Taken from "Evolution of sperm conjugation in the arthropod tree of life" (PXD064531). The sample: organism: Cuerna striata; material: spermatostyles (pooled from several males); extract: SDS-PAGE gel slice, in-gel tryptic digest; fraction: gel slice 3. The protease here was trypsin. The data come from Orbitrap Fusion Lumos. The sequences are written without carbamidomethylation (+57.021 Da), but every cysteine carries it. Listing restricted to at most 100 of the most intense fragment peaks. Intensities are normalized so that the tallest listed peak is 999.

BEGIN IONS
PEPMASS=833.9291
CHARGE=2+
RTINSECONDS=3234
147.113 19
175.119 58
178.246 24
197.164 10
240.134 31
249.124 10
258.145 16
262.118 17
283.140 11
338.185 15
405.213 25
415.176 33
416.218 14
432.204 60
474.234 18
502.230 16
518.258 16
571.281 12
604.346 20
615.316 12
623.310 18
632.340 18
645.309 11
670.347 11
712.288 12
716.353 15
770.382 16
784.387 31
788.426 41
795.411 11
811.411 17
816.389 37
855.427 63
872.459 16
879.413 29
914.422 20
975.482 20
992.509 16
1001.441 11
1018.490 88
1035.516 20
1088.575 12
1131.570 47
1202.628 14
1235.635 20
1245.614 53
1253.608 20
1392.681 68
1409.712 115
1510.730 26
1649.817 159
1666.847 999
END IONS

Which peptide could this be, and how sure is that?
KEFNLYANVRPCR
How sure: 0.99
Alternatives: none in contention

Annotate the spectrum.
175.12 y1, 432.20 y3, 872.46 y7, 1035.52 y8, 518.26 y8^2, 1409.71 y11, 258.15 b2, 405.21 b3, 632.34 b5, 795.41 b6, 415.18 y3-NH3, 571.28 y4-NH3, 670.35 y5-NH3, 784.39 y6-NH3, 855.43 y7-NH3, 1018.49 y8-NH3, 1131.57 y9-NH3, 1245.61 y10-NH3, 623.31 y10-NH3^2, 1392.68 y11-NH3, 240.13 b2-H2O, 502.23 b4-NH3, 615.32 b5-NH3, 604.35 a5, 1666.85 parent

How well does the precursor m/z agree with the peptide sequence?
The calculated m/z is 833.9277, so the error is +1.6 ppm.

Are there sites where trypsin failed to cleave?
1; cleavage was missed after K1.

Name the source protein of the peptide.
isocitrate dehydrogenase (NAD(+)) (g.50029, A0A1B6GEH9, Cuerna arida), residues 86 to 98; the same sequence is also encoded elsewhere (other genes: 1).